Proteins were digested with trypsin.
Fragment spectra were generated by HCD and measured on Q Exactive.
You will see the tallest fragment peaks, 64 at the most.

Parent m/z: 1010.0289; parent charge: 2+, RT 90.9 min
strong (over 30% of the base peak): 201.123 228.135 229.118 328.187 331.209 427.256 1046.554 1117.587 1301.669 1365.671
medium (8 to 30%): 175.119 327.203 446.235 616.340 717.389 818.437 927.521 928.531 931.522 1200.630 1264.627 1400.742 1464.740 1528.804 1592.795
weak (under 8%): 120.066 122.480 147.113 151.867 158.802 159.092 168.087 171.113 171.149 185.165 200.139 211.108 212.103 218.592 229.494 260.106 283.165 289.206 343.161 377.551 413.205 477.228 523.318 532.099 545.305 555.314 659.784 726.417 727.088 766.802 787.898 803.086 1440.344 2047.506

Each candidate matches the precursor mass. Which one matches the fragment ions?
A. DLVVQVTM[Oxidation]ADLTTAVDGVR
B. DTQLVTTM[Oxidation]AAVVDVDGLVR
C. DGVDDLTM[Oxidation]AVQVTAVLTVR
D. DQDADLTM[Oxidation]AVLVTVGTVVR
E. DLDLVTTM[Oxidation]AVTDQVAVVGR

DLVVQVTM[Oxidation]ADLTTAVDGVR, listed as A. How many b and y ions match? 18 for A, 1 for B, 1 for C, 1 for D and 3 for E.

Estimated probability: 0.99
Peaks accounted for:
171.113 → int AV
175.119 → y1
200.139 → int VQ-CO
201.123 → a2
211.108 → b2-H2O
228.135 → int VQ
229.118 → b2
327.203 → int VVQ
328.187 → b3
331.209 → y3
343.161 → int AVDG
427.256 → b4
446.235 → y4
545.305 → y5
555.314 → b5
616.340 → y6
717.389 → y7
787.898 → y15-H2O(2+)
818.437 → y8
931.522 → y9
1046.554 → y10
1117.587 → y11
1200.630 → y12-CH4SO
1264.627 → y12
1301.669 → y13-CH4SO
1365.671 → y13
1400.742 → y14-CH4SO
1464.740 → y14
1528.804 → y15-CH4SO
1592.795 → y15